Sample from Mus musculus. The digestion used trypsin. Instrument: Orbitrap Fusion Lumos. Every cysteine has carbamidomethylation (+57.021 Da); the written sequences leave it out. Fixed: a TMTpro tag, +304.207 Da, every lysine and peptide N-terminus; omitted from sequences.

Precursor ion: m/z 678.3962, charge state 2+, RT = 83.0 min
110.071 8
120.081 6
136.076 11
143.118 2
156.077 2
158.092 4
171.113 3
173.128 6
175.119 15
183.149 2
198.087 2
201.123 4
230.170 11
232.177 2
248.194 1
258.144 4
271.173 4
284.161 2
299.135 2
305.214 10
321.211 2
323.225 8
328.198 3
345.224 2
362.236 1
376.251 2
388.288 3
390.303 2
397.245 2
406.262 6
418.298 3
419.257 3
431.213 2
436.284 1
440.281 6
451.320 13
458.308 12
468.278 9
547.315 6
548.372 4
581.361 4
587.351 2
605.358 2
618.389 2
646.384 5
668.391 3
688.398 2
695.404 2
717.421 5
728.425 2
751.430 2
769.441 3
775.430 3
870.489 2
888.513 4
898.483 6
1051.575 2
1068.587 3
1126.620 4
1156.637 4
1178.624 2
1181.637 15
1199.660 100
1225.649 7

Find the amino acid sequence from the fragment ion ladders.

Precursor neutral mass is 1354.778 Da (m/z 678.3962, charge state 2+).

y ladder, starting at 19.018 for water plus a proton, read from the C-terminus:
y1 175.119: +156.101 = R
y3 345.224: +170.105 = maybe A + V, or G + L/I; order not shown
y4 458.308: +113.084 = L/I
y5 587.351: +129.043 = E
y6 688.398: +101.047 = T
y7 775.430: +87.032 = S
y8 888.513: +113.083 = L/I
Last y ion to whole peptide (MH+): 467.27 = Y with the terminal +304.21

b series, N-terminal residue first, counted from a proton (1.007):
b1 468.278: +467.271 = Y with the terminal +304.21
b2 581.361: +113.083 = L/I
b3 668.391: +87.030 = S
b4 769.441: +101.050 = T
b5 898.483: +129.042 = E
b7 1068.587: +170.104 = maybe A + V, or G + L/I; order not shown
Last b -> MH+ - H2O (whole peptide): 269.19 = maybe L/I + R; order not shown

Joining the ladders at b 1068.587 and y 345.224: 57.02 = G
Joining the ladders at b 1068.587 and y 175.119: 113.09 = L/I

With a calculated mass of 1354.778 Da, YISTELGIR is the matched peptide. The mass differences alone cannot distinguish L from I.

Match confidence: almost certain
Annotation: 175.119 y1, 345.224 y3, 458.308 y4, 587.351 y5, 688.398 y6, 775.430 y7, 888.513 y8, 468.278 b1, 581.361 b2, 668.391 b3, 769.441 b4, 898.483 b5, 1068.587 b7, 158.092 y1-NH3, 271.173 y2-NH3, 328.198 y3-NH3, 751.430 b4-H2O, 440.281 a1, 870.489 a5, 431.213 int ISTE, 136.076 Y immonium, 305.214 tag ion